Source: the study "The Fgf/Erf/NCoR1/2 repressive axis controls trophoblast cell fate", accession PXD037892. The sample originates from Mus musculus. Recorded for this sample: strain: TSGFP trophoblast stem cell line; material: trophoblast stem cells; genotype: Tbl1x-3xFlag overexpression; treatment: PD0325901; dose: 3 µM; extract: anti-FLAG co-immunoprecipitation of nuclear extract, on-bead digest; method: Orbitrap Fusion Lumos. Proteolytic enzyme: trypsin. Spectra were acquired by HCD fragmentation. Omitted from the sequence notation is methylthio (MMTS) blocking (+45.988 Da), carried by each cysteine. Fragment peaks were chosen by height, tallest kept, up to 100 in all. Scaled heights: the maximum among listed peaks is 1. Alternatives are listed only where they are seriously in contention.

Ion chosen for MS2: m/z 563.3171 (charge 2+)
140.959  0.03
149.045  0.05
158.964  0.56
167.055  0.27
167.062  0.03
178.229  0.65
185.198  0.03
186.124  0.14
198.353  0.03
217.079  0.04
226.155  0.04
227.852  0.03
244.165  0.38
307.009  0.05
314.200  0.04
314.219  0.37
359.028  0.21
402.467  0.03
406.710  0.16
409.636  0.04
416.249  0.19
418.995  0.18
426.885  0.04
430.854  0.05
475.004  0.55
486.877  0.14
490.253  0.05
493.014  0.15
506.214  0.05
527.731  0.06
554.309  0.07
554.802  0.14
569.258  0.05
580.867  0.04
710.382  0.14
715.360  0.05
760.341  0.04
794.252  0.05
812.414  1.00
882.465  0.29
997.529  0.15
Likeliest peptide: KGKPPSDTAPK (prob. 0.99)
Modifications: none
Mass error: +0.6 ppm
Matched intensity: 48%
Measured neutral mass: 1124.620 Da
Order not fixed by the main ion series: P5-D7, T8-A9, P10-K11
Ions assigned:
186.124  b_2
217.079  int(DT)
226.155  y_2-H2O
244.165  y_2
314.219  b_3
406.710  y_8 2+
416.249  y_4
554.309  prec-H2O 2+
554.802  prec-NH3 2+
569.258  int(PPSDTA)
710.382  b_7
715.360  y_7
812.414  y_8
882.465  b_9
997.529  y_10